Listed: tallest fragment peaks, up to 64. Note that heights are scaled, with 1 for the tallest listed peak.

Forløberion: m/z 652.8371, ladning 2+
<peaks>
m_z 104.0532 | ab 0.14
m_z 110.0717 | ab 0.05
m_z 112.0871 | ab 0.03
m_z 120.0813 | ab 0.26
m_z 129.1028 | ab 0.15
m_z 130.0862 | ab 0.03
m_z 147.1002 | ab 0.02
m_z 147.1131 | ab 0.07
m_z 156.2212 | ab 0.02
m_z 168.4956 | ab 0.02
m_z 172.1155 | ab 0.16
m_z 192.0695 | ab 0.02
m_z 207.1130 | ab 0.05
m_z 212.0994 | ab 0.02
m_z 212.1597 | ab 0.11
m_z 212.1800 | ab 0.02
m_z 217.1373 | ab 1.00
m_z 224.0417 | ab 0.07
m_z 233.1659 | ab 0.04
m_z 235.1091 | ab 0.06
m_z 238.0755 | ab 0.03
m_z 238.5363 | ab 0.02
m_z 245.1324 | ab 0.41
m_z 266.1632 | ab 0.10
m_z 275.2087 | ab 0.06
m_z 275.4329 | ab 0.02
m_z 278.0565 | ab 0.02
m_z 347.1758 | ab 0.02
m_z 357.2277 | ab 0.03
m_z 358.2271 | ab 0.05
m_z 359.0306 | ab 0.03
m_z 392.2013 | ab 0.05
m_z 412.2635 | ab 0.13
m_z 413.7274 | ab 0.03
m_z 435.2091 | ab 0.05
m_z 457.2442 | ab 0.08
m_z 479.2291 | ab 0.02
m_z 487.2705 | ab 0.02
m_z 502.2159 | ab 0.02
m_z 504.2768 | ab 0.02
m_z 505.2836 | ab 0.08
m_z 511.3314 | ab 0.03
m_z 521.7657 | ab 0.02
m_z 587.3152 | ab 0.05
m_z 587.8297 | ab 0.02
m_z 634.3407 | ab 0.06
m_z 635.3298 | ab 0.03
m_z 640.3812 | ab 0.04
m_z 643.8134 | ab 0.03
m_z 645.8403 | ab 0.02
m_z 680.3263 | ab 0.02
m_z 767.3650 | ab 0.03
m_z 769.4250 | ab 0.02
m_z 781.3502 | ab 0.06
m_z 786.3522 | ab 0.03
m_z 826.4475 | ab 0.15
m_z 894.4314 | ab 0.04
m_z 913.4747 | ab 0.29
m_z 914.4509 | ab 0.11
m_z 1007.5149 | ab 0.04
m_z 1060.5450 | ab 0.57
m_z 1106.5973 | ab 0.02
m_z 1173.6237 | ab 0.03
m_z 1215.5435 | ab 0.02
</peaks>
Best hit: MLFSGEEVHKK [0.99]
Elemental formula: C58H93N15O17S | Monoisotopic mass: 1303.6595 Da | Error: +0.1 ppm | Intensity explained: 73% | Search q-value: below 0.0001
Fragment assignments: 147.11 y1; 275.21 y2; 412.26 y3; 511.33 y4; 640.38 y5; 769.43 y6; 826.45 y7; 413.73 y7 2+; 913.47 y8; 457.24 y8 2+; 1060.55 y9; 1173.62 y10; 587.32 y10 2+; 245.13 b2; 392.20 b3; 479.23 b4; 129.10 y1-H2O; 130.09 y1-NH3; 521.77 y9-H2O 2+; 217.14 a2; 207.11 internal FS-CO; 235.11 internal FS; 266.16 internal HK; 104.05 immonium M; 110.07 immonium H; 120.08 immonium F

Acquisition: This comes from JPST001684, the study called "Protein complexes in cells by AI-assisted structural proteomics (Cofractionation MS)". The sample comes from Bacillus subtilis subsp. subtilis str. 168. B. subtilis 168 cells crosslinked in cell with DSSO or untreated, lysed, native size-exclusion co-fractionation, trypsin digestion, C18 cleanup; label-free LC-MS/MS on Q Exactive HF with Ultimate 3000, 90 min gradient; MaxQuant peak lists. The sample: strain: 168. The protease used was trypsin.